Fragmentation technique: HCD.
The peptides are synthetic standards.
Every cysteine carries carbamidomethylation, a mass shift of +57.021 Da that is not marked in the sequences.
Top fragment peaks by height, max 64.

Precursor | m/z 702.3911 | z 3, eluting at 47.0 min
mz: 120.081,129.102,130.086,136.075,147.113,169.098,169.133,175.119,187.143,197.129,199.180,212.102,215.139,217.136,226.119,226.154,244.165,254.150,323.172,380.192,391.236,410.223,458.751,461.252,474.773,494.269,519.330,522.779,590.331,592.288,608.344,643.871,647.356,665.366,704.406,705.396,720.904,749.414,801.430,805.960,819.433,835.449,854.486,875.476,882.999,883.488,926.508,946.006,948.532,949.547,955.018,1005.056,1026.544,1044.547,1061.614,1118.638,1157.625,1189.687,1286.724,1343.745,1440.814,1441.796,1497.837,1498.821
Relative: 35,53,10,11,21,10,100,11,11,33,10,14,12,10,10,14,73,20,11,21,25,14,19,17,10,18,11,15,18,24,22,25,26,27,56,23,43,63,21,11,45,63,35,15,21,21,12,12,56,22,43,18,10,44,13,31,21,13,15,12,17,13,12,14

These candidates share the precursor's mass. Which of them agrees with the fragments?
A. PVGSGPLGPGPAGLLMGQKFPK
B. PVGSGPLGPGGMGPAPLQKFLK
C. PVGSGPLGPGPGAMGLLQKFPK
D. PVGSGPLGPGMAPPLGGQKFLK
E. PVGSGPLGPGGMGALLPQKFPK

Select A (PVGSGPLGPGPAGLLMGQKFPK).

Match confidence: 99%
Fragment ions:
m/z 120.081: Imm-F
m/z 129.102: y1-H2O
m/z 130.086: y1-NH3
m/z 147.113: y1
m/z 169.098: internal-PA
m/z 169.133: a2
m/z 197.129: b2
m/z 212.102: internal-GPG
m/z 226.119: internal-GPA
m/z 226.154: a3
m/z 244.165: y2
m/z 254.150: b3
m/z 323.172: b4-H2O
m/z 380.192: b5-H2O
m/z 391.236: y3
m/z 461.252: internal-GQKF
m/z 474.773: y8^2
m/z 519.330: y4
m/z 590.331: b7-H2O
m/z 608.344: b7
m/z 643.871: y12^2
m/z 647.356: b8-H2O
m/z 665.366: b8
m/z 704.406: y6
m/z 720.904: y14^2
m/z 749.414: y15^2
m/z 801.430: b10-H2O
m/z 805.960: y16^2
m/z 819.433: b10
m/z 835.449: y7
m/z 854.486: y17^2
m/z 882.999: y18^2
m/z 926.508: y19^2
m/z 946.006: y20-H2O^2
m/z 948.532: y8
m/z 955.018: y20^2
m/z 1026.544: b13-H2O
m/z 1044.547: b13
m/z 1061.614: y9
m/z 1118.638: y10
m/z 1157.625: b14
m/z 1189.687: y11
m/z 1286.724: y12
m/z 1343.745: y13
m/z 1440.814: y14
m/z 1497.837: y15